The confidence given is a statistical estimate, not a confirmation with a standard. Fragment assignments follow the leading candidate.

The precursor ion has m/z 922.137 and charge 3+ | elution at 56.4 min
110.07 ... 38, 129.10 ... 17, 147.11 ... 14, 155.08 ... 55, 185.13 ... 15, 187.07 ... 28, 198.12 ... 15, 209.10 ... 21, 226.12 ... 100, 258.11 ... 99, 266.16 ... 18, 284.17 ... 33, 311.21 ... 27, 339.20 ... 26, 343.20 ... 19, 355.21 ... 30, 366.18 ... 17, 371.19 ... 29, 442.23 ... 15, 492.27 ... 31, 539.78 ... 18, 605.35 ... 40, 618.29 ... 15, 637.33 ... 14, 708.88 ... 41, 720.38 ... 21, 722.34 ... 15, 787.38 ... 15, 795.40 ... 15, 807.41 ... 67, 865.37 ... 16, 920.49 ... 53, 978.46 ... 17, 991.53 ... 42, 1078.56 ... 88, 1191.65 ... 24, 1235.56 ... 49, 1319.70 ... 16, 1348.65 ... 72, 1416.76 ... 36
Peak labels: 110.07 immonium H; 129.10 y1-H2O; 147.11 y1; 155.08 internal-PG; 185.13 internal-AL; 187.07 b2; 209.10 internal-HA; 226.12 internal-PGA; 258.11 b3; 266.16 y2-H2O; 284.17 y2; 339.20 internal-LPGA; 343.20 a4; 355.21 y3; 366.18 internal-HLD; 371.19 b4; 442.23 b5; 492.27 y4; 539.78 y10²⁺; 605.35 y5; 618.29 b13²⁺; 708.88 y14²⁺; 720.38 y6; 787.38 b17²⁺; 807.41 y7; 920.49 y8; 991.53 y9; 1078.56 y10; 1191.65 y11; 1235.56 b13; 1319.70 y13; 1348.65 b14; 1416.76 y14
Candidates, best first:
  ADALANAAGHLDDLPGALSALSDLHAHK [99%]
Mods: none
Elemental formula: C119H190N36O40
Matched intensity: 91%
Cleavages seen: 18 of 27
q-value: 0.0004
Specificity: one end was not made by the enzyme
Residues the ladder does not order: A1-D2, N6-D13, G16-A17

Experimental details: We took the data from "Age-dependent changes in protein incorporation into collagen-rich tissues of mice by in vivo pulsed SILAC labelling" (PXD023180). The biological material was derived from Mus musculus. The sample: treatment: pulsed SILAC heavy lysine diet. The enzyme used for digestion was trypsin. Fragmentation = HCD.